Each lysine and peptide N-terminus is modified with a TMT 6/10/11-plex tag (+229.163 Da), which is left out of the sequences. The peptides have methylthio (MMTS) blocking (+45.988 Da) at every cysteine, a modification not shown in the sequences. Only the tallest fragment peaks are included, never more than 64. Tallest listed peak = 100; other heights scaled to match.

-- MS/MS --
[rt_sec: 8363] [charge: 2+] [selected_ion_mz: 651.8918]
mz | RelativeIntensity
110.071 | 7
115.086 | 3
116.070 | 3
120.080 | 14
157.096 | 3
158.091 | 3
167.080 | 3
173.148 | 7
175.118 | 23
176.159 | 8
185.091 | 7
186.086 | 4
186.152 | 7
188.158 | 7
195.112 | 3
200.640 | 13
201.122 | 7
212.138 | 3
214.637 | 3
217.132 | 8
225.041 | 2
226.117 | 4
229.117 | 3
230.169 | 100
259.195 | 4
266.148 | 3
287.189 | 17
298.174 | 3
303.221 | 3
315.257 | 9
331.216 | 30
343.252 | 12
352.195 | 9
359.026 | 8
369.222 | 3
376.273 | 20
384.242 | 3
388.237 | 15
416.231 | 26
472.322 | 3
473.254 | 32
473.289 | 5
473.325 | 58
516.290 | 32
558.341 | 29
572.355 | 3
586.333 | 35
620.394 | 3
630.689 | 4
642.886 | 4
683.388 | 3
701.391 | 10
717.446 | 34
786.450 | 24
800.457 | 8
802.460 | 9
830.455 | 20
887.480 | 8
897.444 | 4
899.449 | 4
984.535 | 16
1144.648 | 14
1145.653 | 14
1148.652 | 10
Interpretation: GEGLPFPK
Match confidence: 99%
Modifications: only the fixed ones
Chemical formula: C56[13C]8H101N11[15N]2O15
Mass error: -4.5 ppm
Bonds covered: 7 of 7
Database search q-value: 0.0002
Observed mass: 1301.769 Da
Order not fixed by the main ion series: none
Identified fragments: immonium F (120.080); tag ion (230.169); a1 (259.195); b1 (287.189); y1 (376.273); a2 (388.237); b2 (416.231); b3 (473.254); y2 (473.325); a4 (558.341); b4 (586.333); y3 (620.394); p-H2O 2+ (642.886); b5 (683.388); y4 (717.446); a6 (802.460); b6 (830.455)

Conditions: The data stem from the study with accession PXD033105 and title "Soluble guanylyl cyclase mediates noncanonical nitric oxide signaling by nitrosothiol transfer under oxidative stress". Species listed for the study: Mus musculus and Rattus norvegicus. The digestion used trypsin. Instrument | Q Exactive HF.